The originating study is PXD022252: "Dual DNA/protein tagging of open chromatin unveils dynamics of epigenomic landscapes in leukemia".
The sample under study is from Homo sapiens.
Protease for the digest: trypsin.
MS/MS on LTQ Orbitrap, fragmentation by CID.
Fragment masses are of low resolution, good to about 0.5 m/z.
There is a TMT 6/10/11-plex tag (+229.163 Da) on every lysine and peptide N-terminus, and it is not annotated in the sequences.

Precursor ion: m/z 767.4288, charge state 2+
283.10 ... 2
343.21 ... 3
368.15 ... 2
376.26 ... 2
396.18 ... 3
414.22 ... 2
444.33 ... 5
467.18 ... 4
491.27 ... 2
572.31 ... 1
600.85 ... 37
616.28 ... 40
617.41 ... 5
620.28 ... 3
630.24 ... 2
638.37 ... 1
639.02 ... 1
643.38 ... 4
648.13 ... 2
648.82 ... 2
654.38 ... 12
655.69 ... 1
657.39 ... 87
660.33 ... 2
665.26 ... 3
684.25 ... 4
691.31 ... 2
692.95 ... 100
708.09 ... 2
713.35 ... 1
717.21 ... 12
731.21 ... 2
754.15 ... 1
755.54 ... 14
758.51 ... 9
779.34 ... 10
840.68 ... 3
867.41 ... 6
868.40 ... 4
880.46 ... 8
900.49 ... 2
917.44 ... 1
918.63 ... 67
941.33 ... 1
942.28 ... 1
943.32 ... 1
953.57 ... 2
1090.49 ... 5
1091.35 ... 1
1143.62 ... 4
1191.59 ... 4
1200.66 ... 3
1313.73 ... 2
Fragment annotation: 616.28 is y6, 779.34 is y7 +Y, 880.46 is y8 +T, 1090.49 is y10 +PI, 1191.59 is y11 +T, 343.21 is b1 +L, 444.33 is b2 +T, 654.38 is b4 +PI, 755.54 is b5 +T, 918.63 is b6 +Y, 1143.62 is b8 +PQ, 1200.66 is b9 +G, 1313.73 is b10 +L, 900.49 is b6-H2O, 758.51 is prec-H2O++, 617.41 is y6 13C, 1091.35 is y10 13C
Candidate: LTPITYPQGLAM, 0.99
Calculated mass: 1532.8475 Da
Bonds covered: 8 of 11
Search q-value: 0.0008
Protein: Ras-related C3 botulinum toxin substrate 1 (RAC1, P63000)
Residues: 134-145
Taxon: Homo sapiens
Residues whose order the peaks leave open: P3-I4, P7-Q8, A11-M12